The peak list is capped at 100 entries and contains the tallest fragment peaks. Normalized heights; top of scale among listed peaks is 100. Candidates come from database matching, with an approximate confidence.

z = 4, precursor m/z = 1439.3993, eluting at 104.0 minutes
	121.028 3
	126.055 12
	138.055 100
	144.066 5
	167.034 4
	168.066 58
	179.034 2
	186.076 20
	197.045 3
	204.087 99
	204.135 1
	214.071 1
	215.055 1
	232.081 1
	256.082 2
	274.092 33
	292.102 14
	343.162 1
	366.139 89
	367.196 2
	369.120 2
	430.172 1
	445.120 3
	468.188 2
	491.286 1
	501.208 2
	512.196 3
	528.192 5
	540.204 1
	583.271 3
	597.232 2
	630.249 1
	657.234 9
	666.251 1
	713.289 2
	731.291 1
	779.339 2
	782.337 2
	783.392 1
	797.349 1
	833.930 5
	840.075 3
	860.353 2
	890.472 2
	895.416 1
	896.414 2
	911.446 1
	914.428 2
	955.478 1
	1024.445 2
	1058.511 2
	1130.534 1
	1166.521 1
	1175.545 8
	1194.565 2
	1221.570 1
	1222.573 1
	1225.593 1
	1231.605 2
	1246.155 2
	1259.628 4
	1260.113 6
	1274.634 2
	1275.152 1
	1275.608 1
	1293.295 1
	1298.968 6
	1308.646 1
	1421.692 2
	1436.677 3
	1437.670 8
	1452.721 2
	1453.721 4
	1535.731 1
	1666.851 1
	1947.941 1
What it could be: no peptide assigned
Measured neutral mass: 5753.568 Da

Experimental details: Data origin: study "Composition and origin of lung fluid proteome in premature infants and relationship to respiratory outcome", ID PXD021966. Species of origin: Homo sapiens. Sample details: material: blood plasma; clinical group: intubated premature infant with lung injury. Proteins were subjected to digestion with trypsin. Mass spectrometer: Q Exactive. Fragmentation method: HCD.